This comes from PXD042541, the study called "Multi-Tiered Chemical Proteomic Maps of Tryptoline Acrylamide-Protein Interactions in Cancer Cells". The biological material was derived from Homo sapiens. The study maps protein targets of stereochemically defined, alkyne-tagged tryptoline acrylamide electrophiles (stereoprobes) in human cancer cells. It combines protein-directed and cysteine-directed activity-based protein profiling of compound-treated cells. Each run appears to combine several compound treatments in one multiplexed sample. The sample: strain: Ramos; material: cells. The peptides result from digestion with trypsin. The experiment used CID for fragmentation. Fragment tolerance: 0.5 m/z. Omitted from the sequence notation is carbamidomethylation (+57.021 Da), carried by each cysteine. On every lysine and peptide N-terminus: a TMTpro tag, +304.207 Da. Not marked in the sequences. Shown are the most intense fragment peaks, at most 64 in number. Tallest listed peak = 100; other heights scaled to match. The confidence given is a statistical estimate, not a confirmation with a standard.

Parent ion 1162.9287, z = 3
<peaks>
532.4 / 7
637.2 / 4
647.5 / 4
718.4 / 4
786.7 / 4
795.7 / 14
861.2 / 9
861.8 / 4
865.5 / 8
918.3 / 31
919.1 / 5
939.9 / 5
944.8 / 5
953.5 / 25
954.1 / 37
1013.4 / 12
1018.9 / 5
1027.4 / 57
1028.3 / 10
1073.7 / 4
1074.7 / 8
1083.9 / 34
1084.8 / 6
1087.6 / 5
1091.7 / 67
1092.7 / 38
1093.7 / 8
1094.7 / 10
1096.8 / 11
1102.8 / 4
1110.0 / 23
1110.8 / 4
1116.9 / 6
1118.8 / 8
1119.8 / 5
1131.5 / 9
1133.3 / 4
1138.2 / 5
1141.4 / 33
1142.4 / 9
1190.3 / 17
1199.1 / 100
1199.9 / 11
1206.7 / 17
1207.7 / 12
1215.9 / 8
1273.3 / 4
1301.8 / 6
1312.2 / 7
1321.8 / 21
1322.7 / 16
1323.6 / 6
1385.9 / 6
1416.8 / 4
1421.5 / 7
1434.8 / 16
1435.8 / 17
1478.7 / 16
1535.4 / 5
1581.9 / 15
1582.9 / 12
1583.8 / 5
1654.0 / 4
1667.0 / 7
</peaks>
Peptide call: SRPAVSVTIGTSEMNAFLDDPEFADIMLR
Match confidence: 99%
Mods: only the fixed ones
Formula: C146[13C]7H245N37[15N]2O49S2
Theoretical neutral mass: 3485.7495 Da
Precursor mass error: +4.2 ppm
Share of listed intensity explained: 68%
Source protein: Phosphatidylinositol 4-kinase type 2-beta (PI4K2B, Q8TCG2)
Position in protein: 84-112
Order not fixed by the main ion series: S1-T8, T11-E13, P21-E22, I26-R29
Fragment assignments:
<peaks>
532.4 / 7 y4
637.2 / 4 b10 2+
647.5 / 4 y5
718.4 / 4 y6
786.7 / 4 n/a
795.7 / 14 b13 2+
861.2 / 9 b14 2+
861.8 / 4 n/a
865.5 / 8 y7
918.3 / 31 b15 2+
919.1 / 5 n/a
939.9 / 5 n/a
944.8 / 5 b16-H2O 2+
953.5 / 25 b16 2+
954.1 / 37 n/a
1013.4 / 12 n/a
1018.9 / 5 n/a
1027.4 / 57 b17 2+
1028.3 / 10 n/a
1073.7 / 4 y9-H2O
1074.7 / 8 n/a
1083.9 / 34 b18 2+
1084.8 / 6 n/a
1087.6 / 5 n/a
1091.7 / 67 y9
1092.7 / 38 y9 isotope
1093.7 / 8 n/a
1094.7 / 10 n/a
1096.8 / 11 n/a
1102.8 / 4 b8
1110.0 / 23 n/a
1110.8 / 4 n/a
1116.9 / 6 n/a
1118.8 / 8 n/a
1119.8 / 5 n/a
1131.5 / 9 n/a
1133.3 / 4 n/a
1138.2 / 5 n/a
1141.4 / 33 b19 2+
1142.4 / 9 n/a
1190.3 / 17 n/a
1199.1 / 100 b20 2+
1199.9 / 11 n/a
1206.7 / 17 y10
1207.7 / 12 y10 isotope
1215.9 / 8 b9
1273.3 / 4 n/a
1301.8 / 6 n/a
1312.2 / 7 n/a
1321.8 / 21 y11
1322.7 / 16 y11 isotope
1323.6 / 6 n/a
1385.9 / 6 n/a
1416.8 / 4 y12-H2O
1421.5 / 7 n/a
1434.8 / 16 y12
1435.8 / 17 y12 isotope
1478.7 / 16 b25 2+
1535.4 / 5 n/a
1581.9 / 15 y13
1582.9 / 12 y13 isotope
1583.8 / 5 n/a
1654.0 / 4 n/a
1667.0 / 7 n/a
</peaks>